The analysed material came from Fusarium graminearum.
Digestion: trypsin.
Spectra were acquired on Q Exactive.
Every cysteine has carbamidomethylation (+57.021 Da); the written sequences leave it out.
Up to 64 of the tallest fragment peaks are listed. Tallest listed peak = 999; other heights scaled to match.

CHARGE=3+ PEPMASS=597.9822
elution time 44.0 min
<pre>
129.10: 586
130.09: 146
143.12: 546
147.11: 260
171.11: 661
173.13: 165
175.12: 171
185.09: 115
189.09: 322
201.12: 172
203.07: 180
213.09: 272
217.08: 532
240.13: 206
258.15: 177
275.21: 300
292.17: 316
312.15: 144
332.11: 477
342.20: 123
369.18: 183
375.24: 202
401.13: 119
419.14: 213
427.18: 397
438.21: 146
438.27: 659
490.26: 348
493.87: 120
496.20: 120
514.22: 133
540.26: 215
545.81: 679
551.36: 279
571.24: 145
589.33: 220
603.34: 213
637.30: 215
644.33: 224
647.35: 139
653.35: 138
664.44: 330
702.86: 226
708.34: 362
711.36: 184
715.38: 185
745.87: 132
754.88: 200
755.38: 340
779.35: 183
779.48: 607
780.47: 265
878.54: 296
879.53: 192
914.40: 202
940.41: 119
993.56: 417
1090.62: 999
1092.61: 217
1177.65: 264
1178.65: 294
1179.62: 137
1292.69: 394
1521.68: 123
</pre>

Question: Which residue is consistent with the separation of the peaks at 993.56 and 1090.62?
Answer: A gap of 97.06 fits proline (P), residue mass 97.05.

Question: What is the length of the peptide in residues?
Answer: 16 amino acid residues.

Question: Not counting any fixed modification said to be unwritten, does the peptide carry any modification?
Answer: Modifications to report: none.

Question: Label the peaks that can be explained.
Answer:
| m/z | ion |
|---|---|
| 147.11 | y1+ +K |
| 275.21 | y2+ +K |
| 438.27 | y3+ +Y |
| 551.36 | y4+ +I |
| 664.44 | y5+ +L |
| 878.54 | y7+ +VD |
| 993.56 | y8+ +D |
| 1090.62 | y9+ +P |
| 545.81 | y9++ |
| 1177.65 | y10+ +S |
| 589.33 | y10++ |
| 1292.69 | y11+ +D |
| 711.36 | y12++ +E |
| 754.88 | y13++ +S |
| 171.11 | b2+ +LG |
| 129.10 | y1-H2O+ |
| 130.09 | y1-NH3+ |
| 702.86 | y12-NH3++ |
| 745.87 | y13-H2O++ |
| 143.12 | a2+ |
| 173.13 | int(LS-CO) |
| 185.09 | int(SP) |
| 189.09 | int(SE-CO) |
| 201.12 | int(LS) |
| 203.07 | int(DS) |
| 213.09 | int(PD) |
| 217.08 | int(SE) |
| 240.13 | int(GLS-H2O) |
| 258.15 | int(GLS) |
| 292.17 | int(YK) |
| 312.15 | int(PDV) |
| 332.11 | int(SED) |
| 342.20 | int(DLI) |
| 419.14 | int(SEDS) |
| 427.18 | int(PDVD) |
| 540.26 | int(PDVDL) |
| 755.38 | y13++ M+1 |
| 1178.65 | y10+ M+1 |

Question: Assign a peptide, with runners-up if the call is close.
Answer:
#1 LGLSEDSPDVDLIYKK (prob. 99%)

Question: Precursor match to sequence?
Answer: Error in ppm: -3.0 (calculated m/z 597.9840).